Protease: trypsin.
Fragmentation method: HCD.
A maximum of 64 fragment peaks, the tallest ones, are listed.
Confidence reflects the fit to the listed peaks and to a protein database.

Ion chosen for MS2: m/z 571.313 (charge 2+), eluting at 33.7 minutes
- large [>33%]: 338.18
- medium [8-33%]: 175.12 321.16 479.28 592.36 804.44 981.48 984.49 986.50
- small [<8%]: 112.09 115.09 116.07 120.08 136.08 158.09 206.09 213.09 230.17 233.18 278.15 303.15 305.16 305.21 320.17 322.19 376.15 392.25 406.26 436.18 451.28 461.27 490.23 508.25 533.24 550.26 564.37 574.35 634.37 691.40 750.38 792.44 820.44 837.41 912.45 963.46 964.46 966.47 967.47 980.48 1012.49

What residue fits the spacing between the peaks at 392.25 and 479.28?
The interval measures 87.03 and matches serine (S), residue mass 87.03.

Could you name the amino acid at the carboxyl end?
Arginine, symbol R.

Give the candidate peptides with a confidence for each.
[TMTpro]-SSLPDYR, probability 99%

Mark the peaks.
  112.09 imm(R-NH3)
  136.08 imm(Y)
  158.09 y(1)-NH3
  175.12 y(1)
  213.09 internal PD
  305.21 intact tag
  320.17 y(2)-H2O
  321.16 y(2)-NH3
  338.18 y(2)
  376.15 internal PDY
  392.25 b(1)
  436.18 y(3)-NH3
  451.28 a(2)
  461.27 b(2)-H2O
  479.28 b(2)
  533.24 y(4)-NH3
  550.26 y(4)
  564.37 a(3)
  574.35 b(3)-H2O
  592.36 b(3)
  750.38 y(6)
  804.44 b(5)